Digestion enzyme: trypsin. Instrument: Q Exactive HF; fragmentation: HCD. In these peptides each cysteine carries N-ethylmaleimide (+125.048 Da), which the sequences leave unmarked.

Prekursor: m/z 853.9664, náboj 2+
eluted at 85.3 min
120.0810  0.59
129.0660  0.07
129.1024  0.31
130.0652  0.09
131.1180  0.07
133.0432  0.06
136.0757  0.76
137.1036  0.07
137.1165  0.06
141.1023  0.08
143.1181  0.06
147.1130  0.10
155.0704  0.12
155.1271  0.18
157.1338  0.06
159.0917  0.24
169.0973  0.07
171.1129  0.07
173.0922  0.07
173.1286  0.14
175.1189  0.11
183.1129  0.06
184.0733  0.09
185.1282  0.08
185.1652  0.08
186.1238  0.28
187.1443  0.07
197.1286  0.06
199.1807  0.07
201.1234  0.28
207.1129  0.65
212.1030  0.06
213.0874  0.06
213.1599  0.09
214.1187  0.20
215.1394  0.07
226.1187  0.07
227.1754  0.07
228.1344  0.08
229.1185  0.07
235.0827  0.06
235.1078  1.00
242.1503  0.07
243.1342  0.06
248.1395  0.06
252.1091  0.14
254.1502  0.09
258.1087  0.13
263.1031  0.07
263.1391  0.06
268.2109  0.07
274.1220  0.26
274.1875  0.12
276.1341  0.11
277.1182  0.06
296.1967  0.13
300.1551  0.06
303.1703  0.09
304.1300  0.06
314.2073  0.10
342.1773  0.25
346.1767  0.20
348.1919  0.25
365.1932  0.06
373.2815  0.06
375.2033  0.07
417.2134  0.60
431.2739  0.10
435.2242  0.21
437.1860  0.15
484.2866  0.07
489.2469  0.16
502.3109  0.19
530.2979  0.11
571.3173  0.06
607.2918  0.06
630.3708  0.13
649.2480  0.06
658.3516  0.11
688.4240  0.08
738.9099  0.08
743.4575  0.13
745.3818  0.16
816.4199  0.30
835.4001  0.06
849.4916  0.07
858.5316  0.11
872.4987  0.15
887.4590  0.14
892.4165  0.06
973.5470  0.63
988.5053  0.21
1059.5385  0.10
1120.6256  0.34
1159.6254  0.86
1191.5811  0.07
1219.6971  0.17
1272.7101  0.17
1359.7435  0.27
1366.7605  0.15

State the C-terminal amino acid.
The residue is lysine (K).

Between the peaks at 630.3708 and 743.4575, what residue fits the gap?
A gap of 113.0867 fits leucine or isoleucine (L/I), residue mass 113.0841.

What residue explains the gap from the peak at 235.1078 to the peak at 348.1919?
The spacing of 113.0841 matches leucine or isoleucine (L/I), whose residue mass is 113.0841.

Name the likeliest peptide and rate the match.
#1 AYLSIWTELQAYIK[Label:13C(6)15N(2)]: 99%

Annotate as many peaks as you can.
136.0757 imm. Y; 137.1165 y1-H2O; 155.1271 y1; 159.0917 imm. W; 173.1286 internal LS-CO; 183.1129 internal LS-H2O; 201.1234 internal LS; 207.1129 a2; 215.1394 internal EL-CO; 235.1078 b2; 242.1503 internal LQ; 243.1342 internal EL; 268.2109 y2; 296.1967 internal LSI-H2O; 314.2073 internal LSI; 348.1919 b3; 417.2134 b4-H2O; 431.2739 y3; 435.2242 b4; 502.3109 y4; 530.2979 b5-H2O; 630.3708 y5; 743.4575 y6; 872.4987 y7; 973.5470 y8; 1159.6254 y9; 1272.7101 y10; 1359.7435 y11